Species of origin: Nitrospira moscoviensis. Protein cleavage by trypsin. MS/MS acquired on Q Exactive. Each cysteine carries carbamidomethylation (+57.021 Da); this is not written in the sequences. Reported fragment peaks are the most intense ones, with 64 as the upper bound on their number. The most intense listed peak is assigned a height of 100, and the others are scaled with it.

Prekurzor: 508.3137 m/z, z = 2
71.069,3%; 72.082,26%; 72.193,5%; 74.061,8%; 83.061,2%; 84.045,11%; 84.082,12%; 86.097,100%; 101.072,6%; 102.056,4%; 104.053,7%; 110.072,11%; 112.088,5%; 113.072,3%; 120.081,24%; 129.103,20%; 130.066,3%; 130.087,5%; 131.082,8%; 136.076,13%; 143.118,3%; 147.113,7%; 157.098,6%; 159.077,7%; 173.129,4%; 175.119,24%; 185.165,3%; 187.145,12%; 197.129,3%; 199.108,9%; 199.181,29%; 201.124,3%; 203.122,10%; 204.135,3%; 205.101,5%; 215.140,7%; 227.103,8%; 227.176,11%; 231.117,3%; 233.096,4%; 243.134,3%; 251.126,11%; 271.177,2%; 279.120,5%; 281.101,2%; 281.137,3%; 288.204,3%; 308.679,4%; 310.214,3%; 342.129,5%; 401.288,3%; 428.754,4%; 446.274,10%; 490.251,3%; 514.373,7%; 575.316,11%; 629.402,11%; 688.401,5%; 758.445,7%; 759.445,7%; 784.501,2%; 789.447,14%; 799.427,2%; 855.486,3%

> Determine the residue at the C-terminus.
Arginine [R].

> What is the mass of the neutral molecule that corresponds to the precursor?
In daltons, 1014.613, from (m/z − 1.00728) × 2.

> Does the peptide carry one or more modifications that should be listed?
Nope.

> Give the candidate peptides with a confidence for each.
LLTLEGTLR
Estimated probability: 99%

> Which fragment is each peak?
74.061 T immonium, 84.045 E-H2O immonium, 86.097 L/I immonium, 102.056 E immonium, 112.088 R-NH3 immonium, 175.119 y1+, 199.181 a2+, 227.176 b2+, 271.177 y2-NH3+, 288.204 y2+, 310.214 b3-H2O+, 446.274 y4+, 575.316 y5+, 688.401 y6+, 789.447 y7+
Probable second peptide in the scan: ASPEDLLIR, charge 2, m/z 507.29; its peaks: 159.077 b2+, 401.288 y3+, 514.373 y4+, 629.402 y5+, 758.445 y6+